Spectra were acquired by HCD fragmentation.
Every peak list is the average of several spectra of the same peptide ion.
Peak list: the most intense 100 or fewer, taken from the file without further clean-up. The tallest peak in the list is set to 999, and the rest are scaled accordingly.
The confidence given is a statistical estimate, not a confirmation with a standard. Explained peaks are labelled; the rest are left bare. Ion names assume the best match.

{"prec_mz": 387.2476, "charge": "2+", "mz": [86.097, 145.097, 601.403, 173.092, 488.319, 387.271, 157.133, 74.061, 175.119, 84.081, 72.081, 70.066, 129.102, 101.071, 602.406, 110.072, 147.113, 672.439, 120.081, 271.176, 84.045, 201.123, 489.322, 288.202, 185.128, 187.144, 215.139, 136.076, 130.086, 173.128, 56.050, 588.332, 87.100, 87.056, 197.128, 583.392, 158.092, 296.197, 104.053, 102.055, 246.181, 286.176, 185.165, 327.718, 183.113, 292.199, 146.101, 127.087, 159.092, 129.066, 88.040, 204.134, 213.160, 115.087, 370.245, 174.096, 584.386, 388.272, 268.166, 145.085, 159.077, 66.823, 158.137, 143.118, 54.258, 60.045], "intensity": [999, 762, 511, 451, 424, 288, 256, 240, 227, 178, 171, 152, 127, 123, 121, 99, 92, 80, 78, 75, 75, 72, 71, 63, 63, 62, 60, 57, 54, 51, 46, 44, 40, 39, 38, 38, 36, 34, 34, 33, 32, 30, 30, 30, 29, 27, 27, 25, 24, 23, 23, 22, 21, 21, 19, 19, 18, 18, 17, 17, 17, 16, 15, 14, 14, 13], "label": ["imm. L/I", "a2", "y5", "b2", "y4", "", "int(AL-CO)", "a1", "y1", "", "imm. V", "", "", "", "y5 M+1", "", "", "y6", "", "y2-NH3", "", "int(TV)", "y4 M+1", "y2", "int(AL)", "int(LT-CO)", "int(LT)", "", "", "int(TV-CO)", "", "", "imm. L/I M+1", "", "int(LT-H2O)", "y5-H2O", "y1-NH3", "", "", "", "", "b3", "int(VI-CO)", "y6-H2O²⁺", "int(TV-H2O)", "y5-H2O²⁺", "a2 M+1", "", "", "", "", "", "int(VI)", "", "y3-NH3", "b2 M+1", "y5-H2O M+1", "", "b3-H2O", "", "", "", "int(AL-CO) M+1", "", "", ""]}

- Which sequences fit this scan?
  * TALTVIR [confident, 99%]

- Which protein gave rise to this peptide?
  Regulatory ATPase RavA (ravA, P31473), residues 334 to 340.

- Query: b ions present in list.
  b2 and b3.

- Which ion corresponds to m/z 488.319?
  m/z 488.319, ion y4, the last 4 residues (TVIR), charge 1+.

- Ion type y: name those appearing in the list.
  y1, y2, y4, y5 and y6.